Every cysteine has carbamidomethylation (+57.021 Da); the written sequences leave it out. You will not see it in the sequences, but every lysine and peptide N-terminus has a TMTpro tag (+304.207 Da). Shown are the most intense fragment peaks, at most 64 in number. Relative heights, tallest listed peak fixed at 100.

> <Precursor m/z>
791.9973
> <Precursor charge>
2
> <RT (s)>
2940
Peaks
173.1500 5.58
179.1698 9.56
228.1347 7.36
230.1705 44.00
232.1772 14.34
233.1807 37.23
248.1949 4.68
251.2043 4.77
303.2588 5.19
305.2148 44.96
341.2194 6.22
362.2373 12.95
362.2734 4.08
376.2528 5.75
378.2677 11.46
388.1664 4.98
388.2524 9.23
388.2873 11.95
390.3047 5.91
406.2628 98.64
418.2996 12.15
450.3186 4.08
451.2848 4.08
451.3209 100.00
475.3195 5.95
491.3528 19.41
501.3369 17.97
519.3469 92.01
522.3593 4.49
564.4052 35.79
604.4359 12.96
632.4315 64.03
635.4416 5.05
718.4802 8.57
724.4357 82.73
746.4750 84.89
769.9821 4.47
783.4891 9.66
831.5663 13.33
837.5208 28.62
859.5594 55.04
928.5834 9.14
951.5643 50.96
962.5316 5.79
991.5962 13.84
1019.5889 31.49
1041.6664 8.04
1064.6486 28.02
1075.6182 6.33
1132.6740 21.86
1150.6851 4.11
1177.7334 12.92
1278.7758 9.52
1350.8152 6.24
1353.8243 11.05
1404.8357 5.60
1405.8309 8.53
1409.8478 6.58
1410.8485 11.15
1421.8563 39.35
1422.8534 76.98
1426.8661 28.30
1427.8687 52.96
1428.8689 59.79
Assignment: TLLNLCLK, possible, 50% / TLLLNCLK, unlikely, 25% / something else, unlikely, 25%
Fragment ions for the first candidate: int LN = 228.1347; cleaved tag = 305.2148; int LLN = 341.2194; a1 = 378.2677; int NLC = 388.1664; b1 = 406.2628; y1 = 451.3209; a2 = 491.3528; b2-H2O = 501.3369; b2 = 519.3469; y2 = 564.4052; a3 = 604.4359; b3 = 632.4315; a4 = 718.4802; y3 = 724.4357; b4 = 746.4750; parent-NH3++ = 783.4891; a5 = 831.5663; y4 = 837.5208; b5 = 859.5594; y5 = 951.5643; a6 = 991.5962; b6 = 1019.5889; y6 = 1064.6486; b7 = 1132.6740; y7 = 1177.7334

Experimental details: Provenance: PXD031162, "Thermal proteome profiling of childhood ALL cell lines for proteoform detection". Sample species: Homo sapiens. Sample conditions: material: cells; health: childhood B cell precursor acute lymphoblastic leukemia; extract: soluble protein after heat treatment; fraction: 56. Digestion protease: trypsin. MS instrument: Q Exactive HF | fragmentation: HCD.